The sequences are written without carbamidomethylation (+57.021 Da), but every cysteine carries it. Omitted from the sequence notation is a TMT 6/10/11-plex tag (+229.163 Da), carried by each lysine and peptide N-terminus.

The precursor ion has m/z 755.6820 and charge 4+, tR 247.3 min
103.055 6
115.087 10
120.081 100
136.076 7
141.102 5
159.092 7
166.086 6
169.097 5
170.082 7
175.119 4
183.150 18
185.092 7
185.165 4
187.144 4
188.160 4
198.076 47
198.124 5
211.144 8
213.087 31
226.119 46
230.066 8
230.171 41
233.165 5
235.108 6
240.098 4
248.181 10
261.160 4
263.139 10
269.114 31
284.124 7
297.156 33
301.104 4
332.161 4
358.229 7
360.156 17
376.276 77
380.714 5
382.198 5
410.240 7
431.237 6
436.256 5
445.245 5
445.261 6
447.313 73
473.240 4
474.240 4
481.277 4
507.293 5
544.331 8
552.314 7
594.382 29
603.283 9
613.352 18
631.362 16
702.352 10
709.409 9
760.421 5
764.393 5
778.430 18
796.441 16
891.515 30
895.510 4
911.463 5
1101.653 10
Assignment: QSVSFLPLPQALAAPDFLVSDFAK (0.99)
Modifications: only the fixed ones
Share of listed intensity explained: 76%
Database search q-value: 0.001
Protein: E1 ubiquitin-activating enzyme (EMIHUDRAFT_467973, R1FAV3)
Taxon: Emiliania huxleyi
Measured neutral mass: 3018.699 Da
Order taken from the database: P7-L8, P9-L18
Annotated peaks:
103.055 6 none
115.087 10 none
120.081 100 imm. F
136.076 7 none
141.102 5 int AP-CO
159.092 7 none
166.086 6 none
169.097 5 int AP
170.082 7 none
175.119 4 none
183.150 18 int LP-CO
185.092 7 int PD-CO
185.165 4 none
187.144 4 none
188.160 4 none
198.076 47 none
198.124 5 int PQ-CO
211.144 8 int LP
213.087 31 int PD
226.119 46 int PQ
230.066 8 none
230.171 41 intact tag
233.165 5 int FL-CO
235.108 6 int SF
240.098 4 none
248.181 10 none
261.160 4 int FL
263.139 10 none
269.114 31 none
284.124 7 int APD
297.156 33 int PQA
301.104 4 none
332.161 4 none
358.229 7 b1
360.156 17 int PDF
376.276 77 y1
380.714 5 none
382.198 5 none
410.240 7 int LPQA
431.237 6 none
436.256 5 int PLPQ
445.245 5 int SFLP
445.261 6 b2
447.313 73 y2
473.240 4 int PDFL
474.240 4 none
481.277 4 int PQALA
507.293 5 int PLPQA
544.331 8 b3
552.314 7 int PQALAA
594.382 29 y3
603.283 9 none
613.352 18 b4-H2O
631.362 16 b4
702.352 10 none
709.409 9 y4
760.421 5 b5-H2O
764.393 5 none
778.430 18 b5
796.441 16 y5
891.515 30 b6
895.510 4 y6
911.463 5 none
1101.653 10 b8

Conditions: The sample material stems from Emiliania huxleyi. Proteins were digested with trypsin. Instrument: Q Exactive HF, HCD.